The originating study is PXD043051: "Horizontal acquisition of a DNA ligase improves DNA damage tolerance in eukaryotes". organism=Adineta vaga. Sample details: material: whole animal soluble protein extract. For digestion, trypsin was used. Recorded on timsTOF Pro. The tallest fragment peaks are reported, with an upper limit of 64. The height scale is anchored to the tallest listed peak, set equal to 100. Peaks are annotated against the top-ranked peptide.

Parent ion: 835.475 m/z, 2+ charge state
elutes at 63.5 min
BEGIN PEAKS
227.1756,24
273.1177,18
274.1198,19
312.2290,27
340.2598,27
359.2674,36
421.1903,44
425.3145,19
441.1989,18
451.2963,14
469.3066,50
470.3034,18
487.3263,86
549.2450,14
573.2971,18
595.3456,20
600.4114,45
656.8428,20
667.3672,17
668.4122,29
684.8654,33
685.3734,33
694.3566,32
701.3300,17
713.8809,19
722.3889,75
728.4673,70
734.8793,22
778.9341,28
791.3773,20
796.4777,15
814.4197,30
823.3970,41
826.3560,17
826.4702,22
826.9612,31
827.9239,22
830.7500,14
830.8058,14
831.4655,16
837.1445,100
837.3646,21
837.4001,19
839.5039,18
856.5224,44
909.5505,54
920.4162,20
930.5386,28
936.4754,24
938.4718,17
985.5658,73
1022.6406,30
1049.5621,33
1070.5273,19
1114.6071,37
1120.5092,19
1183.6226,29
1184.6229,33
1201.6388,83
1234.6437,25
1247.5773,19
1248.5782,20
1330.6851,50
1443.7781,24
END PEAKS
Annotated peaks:
ion	m/z
y3	359.2674
y4	487.3263
y5	600.4114
y6	728.4673
y7	856.5224
y8	985.5658
y9	1114.6071
y10	1201.6388
y11	1330.6851
y12	1443.7781
y12^2	722.3889
y13^2	778.9341
b2	227.1756
b3	340.2598
b4	469.3066
b6	685.3734
b7	814.4197
b9	1070.5273
b10	1183.6226
y4-NH3	470.3034
y7-NH3	839.5039
y10-NH3	1184.6229
y11-H2O^2	656.8428
y12-NH3^2	713.8809
b4-H2O	451.2963
b6-H2O	667.3672
parent-H2O^2	826.4702
parent-NH3^2	826.9612
Peptide candidates:
- ILIESEEQQIQVLK 99%
Modifications: none
Calculated mass: 1668.9298 Da
Matched intensity: 54%
Backbone bonds with an ion: 11 of 13
Precursor neutral mass: 1668.935 Da